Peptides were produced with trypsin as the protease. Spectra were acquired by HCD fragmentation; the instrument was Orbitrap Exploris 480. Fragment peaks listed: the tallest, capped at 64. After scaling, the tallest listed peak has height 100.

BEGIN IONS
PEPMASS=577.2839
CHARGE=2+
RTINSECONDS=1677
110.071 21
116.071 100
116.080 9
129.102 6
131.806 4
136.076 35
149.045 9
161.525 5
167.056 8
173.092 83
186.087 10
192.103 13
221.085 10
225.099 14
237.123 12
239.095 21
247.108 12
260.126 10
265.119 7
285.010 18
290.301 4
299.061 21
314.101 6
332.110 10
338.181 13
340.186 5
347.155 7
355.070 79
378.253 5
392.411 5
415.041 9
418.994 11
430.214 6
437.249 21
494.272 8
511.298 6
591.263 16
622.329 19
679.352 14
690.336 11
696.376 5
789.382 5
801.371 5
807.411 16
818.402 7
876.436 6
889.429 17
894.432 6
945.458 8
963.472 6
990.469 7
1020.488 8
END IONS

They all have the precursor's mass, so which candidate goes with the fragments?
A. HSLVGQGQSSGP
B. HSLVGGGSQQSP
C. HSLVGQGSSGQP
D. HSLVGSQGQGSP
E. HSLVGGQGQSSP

Select A (HSLVGQGQSSGP).

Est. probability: 0.99
Interpreted peaks:
m/z 116.071: y1
m/z 173.092: y2
m/z 260.126: y3
m/z 347.155: y4
m/z 225.099: b2
m/z 338.181: b3
m/z 437.249: b4
m/z 494.272: b5
m/z 622.329: b6
m/z 679.352: b7
m/z 807.411: b8
m/z 894.432: b9
m/z 876.436: b9-H2O
m/z 963.472: b10-H2O
m/z 1020.488: b11-H2O
m/z 186.087: internal GQ
m/z 110.071: immonium H